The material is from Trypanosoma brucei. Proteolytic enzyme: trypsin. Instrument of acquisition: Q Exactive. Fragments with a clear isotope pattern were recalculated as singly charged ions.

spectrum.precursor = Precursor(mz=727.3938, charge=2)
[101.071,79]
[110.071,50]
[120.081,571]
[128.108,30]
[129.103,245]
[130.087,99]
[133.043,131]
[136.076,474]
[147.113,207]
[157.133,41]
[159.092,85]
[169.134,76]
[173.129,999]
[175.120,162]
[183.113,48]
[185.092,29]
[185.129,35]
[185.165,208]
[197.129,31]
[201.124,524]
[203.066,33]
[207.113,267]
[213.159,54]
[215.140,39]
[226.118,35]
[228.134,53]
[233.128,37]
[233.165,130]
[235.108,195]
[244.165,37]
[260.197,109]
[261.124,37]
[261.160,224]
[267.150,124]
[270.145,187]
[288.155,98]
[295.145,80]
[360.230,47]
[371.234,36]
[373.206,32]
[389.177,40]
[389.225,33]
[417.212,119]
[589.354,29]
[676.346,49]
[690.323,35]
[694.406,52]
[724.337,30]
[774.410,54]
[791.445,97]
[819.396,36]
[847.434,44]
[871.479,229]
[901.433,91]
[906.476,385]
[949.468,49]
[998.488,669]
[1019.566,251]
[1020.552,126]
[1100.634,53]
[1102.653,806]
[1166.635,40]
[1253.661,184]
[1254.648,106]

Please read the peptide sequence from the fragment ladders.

The neutral mass of the precursor (m/z 727.3938, 2+) is 1452.773 Da.

From a start of water plus a proton (19.018), the y ions read from the C-terminal end:
y1 147.113: +128.095 = K
y2 260.197: +113.084 = L/I
y 589.354: +329.157 = an unassigned stretch
y 791.445: +202.091 = a gap that fits A + M, or T + T (order open)
y 906.476: +115.031 = D
y 1019.566: +113.090 = L/I
y 1166.635: +147.069 = F
y 1253.661: +87.026 = S
From: last y ion; to: whole peptide (MH+); difference: 200.12 = a gap that fits L/I + S, or T + V (order open)

b fragments, read from the N-terminus, starting with one proton (1.007):
b2 201.124: +200.117 = a gap that fits L/I + S, or T + V (order open)
b3 288.155: +87.031 = S

Result: {200.117}SFLD{202.091}{329.157}LK, incomplete where a mass is shown. Read L as L or I.

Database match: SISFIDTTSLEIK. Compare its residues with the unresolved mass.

200.117 = SI (calculated 200.116)
202.091 = TT (calculated 202.095)
329.157 = SLE (calculated 329.159)
The peptide's calculated mass is 1452.771 Da.

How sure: confident, 99%
Marked peaks: 120.081 is immonium F | 129.103 is y1-18 | 130.087 is y1-17 | 147.113 is y1 | 173.129 is a2 | 183.113 is b2-18 | 201.124 is b2 | 207.113 is int(SF-28) | 233.165 is int(FI-28) | 235.108 is int(SF) | 260.197 is y2 | 261.160 is int(FI) | 270.145 is b3-18 | 288.155 is b3 | 371.234 is y3-18 | 417.212 is b4-18 | 589.354 is y5 | 791.445 is y7 | 906.476 is y8 | 1019.566 is y9 | 1166.635 is y10 | 1253.661 is y11